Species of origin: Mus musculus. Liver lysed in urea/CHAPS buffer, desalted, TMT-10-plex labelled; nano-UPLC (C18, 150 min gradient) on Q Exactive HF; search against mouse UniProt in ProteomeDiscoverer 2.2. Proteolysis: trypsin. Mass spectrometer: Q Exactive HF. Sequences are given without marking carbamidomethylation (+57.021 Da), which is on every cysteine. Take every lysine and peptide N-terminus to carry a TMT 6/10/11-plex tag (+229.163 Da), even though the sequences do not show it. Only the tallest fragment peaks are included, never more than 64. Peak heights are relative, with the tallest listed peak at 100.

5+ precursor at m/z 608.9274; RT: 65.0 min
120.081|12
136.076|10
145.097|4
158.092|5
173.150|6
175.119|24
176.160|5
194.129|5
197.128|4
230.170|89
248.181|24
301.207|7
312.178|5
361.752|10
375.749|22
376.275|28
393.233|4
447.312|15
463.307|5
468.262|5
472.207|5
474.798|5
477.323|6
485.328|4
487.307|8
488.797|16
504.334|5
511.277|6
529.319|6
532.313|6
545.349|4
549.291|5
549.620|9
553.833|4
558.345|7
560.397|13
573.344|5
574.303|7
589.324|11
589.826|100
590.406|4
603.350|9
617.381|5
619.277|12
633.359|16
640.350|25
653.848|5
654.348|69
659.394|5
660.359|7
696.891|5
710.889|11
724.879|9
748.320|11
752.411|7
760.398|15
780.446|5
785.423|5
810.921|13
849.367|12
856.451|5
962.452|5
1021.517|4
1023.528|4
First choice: YKPESDELTAEKITEFCHR
Assignment confidence: very high
Molecular formula: C126[13C]12H217N30[15N]3O41S
Error: +2.0 ppm
Explained intensity: 62%
Cleavages seen: 17 of 18
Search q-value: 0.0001
Source protein: Protein disulfide-isomerase (P4hb, P09103)
Location: 329-347
Observed mass: 3039.601 Da
Peak labels: 589.83 b6++; 230.17 tag ion; 654.35 b7++; 175.12 y1; 375.75 b2++; 488.80 b4++; 760.40 y10++; 810.92 y11++; 619.28 y4; 849.37 y6; 120.08 imm F; 710.89 b8++; 748.32 y5; 136.08 imm Y; 724.88 y9++; 487.31 int EK; 752.41 b9-H2O++; 558.35 int AEK; 660.36 y8++; 532.31 b5++; 659.39 int TAEK; 312.18 y2; 962.45 y7; 472.21 y3; 158.09 y1-NH3; 393.23 b1